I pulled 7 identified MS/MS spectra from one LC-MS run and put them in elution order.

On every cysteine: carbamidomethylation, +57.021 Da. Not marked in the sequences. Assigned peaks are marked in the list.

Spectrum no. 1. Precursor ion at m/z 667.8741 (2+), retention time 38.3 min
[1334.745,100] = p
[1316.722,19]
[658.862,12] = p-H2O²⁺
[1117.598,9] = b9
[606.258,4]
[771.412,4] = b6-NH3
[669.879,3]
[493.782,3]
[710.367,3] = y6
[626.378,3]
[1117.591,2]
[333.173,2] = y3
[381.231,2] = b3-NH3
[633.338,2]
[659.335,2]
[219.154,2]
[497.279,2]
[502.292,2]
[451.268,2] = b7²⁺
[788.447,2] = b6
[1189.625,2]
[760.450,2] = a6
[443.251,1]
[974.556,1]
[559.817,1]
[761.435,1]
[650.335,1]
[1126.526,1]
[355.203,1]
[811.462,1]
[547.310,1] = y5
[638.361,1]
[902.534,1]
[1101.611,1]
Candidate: QRLQVYLTDAK
Assignment confidence: 99%
Theoretical neutral mass: 1333.7354 Da | Bond coverage: 5 of 10 | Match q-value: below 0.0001

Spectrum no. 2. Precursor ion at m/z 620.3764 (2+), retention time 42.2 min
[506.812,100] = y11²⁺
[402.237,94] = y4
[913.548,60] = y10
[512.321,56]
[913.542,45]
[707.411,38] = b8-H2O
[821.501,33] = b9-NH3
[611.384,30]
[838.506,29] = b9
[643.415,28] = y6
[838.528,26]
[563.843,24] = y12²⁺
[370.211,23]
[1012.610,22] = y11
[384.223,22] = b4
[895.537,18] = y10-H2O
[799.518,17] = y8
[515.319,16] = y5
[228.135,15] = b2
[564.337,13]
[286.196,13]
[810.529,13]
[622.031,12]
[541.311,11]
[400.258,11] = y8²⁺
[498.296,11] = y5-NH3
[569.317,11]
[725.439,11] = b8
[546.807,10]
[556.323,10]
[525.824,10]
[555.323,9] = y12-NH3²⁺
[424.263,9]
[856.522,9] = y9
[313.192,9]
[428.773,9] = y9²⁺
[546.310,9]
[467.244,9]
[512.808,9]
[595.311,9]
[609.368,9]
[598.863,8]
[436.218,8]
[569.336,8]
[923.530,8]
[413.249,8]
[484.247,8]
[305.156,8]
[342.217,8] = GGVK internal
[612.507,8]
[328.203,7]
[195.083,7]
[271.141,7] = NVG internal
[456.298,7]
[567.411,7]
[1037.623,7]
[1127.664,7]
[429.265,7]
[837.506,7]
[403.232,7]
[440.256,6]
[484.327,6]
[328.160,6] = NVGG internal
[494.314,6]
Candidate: LNVGGGVKIPTGK
Assignment confidence: 99%
Theoretical neutral mass: 1238.7347 Da | Bond coverage: 8 of 12 | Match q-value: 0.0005

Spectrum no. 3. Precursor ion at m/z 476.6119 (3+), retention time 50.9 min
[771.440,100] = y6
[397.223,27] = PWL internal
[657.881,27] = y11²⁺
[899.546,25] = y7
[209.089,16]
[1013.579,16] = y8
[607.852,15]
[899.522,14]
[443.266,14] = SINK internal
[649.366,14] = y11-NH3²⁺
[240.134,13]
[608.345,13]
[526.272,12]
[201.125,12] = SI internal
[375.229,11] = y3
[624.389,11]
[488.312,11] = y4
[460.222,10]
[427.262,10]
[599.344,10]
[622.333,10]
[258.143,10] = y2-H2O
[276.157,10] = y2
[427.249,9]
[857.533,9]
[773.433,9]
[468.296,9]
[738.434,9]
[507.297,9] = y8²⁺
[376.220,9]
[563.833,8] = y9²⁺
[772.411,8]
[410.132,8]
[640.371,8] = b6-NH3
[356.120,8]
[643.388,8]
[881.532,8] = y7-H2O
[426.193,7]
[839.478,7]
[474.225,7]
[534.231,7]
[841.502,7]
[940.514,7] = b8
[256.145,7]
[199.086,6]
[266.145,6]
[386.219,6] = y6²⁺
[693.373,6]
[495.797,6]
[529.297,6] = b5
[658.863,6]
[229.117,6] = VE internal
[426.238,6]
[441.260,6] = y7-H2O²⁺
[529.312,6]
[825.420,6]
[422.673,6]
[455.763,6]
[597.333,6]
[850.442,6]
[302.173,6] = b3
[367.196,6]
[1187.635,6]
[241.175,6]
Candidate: LTSINKPWLVEK
Assignment confidence: 99%
Theoretical neutral mass: 1426.8184 Da | Bond coverage: 8 of 11 | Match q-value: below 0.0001

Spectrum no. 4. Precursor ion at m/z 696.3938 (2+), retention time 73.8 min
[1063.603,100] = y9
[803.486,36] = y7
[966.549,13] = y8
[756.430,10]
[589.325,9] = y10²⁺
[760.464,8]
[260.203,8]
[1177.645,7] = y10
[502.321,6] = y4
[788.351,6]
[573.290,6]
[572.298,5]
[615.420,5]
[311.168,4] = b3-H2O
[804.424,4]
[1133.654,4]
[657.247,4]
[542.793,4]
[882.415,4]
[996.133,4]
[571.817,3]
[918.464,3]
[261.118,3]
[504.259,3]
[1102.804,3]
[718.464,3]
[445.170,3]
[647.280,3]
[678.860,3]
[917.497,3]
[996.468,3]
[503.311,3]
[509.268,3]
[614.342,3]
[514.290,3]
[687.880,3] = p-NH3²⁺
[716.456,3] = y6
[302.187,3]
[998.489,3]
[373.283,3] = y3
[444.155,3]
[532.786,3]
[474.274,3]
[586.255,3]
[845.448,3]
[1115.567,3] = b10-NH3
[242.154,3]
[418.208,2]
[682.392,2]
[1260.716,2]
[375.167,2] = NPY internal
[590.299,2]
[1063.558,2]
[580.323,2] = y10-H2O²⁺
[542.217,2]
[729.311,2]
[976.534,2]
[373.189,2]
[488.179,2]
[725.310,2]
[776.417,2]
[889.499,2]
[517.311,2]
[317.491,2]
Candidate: LTNPYSTLELLK
Assignment confidence: 99%
Theoretical neutral mass: 1390.7708 Da | Bond coverage: 7 of 11 | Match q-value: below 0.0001

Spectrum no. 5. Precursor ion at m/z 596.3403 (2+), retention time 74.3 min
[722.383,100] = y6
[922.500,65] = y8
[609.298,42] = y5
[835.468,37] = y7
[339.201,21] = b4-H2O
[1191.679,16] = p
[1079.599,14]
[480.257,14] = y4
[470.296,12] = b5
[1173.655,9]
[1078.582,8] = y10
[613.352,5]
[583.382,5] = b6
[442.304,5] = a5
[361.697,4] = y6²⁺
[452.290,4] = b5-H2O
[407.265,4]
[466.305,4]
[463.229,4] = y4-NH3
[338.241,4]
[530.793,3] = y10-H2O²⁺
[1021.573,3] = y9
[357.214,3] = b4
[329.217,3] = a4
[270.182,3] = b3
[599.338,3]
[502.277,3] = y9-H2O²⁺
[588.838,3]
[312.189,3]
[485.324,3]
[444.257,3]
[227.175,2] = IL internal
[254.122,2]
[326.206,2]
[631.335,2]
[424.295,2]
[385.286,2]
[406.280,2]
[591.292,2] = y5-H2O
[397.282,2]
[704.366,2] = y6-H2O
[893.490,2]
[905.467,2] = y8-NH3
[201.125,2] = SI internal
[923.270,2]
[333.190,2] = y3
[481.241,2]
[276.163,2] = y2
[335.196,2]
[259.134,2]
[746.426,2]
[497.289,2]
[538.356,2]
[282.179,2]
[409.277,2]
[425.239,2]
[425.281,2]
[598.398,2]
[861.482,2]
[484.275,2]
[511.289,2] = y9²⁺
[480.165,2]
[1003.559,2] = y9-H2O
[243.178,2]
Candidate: LGVSILEFGTR
Assignment confidence: 99%
Theoretical neutral mass: 1190.6659 Da | Bond coverage: 9 of 10 | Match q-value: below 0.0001

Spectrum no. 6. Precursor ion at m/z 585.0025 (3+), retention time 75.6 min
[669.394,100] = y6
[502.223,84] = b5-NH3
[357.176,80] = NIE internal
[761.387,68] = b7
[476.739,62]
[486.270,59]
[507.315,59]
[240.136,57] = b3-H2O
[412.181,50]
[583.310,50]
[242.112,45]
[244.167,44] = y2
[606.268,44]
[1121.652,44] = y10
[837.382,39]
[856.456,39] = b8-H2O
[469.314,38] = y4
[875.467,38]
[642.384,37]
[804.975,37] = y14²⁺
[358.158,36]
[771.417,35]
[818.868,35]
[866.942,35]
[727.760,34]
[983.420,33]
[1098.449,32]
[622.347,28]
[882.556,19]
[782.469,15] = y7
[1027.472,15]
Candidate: GSIFNIEIPIAEPKPK
Assignment confidence: 90%
Theoretical neutral mass: 1751.9822 Da | Bond coverage: 7 of 15 | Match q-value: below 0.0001

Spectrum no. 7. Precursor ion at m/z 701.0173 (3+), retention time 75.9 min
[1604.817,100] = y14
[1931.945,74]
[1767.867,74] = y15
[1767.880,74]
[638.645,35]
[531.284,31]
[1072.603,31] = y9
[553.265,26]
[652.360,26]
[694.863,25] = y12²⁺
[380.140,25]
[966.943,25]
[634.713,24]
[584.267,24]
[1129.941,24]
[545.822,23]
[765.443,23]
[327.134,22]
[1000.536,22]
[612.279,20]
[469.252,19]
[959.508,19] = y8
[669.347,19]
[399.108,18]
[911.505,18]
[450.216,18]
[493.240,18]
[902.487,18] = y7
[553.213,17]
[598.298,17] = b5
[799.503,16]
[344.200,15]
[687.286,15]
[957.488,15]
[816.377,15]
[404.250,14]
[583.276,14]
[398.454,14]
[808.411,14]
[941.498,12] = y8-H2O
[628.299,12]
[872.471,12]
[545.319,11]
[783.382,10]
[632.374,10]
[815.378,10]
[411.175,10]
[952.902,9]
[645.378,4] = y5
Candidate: AVYYTDSTQLGAWTHLFK
Assignment confidence: 90%
Theoretical neutral mass: 2100.0316 Da | Bond coverage: 8 of 17 | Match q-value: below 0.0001

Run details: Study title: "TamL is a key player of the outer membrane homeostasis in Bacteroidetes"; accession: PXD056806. In terms of species, the sample is from Flavobacterium johnsoniae. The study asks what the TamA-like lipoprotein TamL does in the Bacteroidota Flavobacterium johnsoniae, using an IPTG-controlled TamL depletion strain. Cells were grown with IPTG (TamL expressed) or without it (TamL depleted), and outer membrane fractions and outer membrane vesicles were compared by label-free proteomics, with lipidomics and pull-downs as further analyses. The sample: medium: CYE medium. The sample was digested using trypsin. Tandem mass spectra were obtained on timsTOF Pro.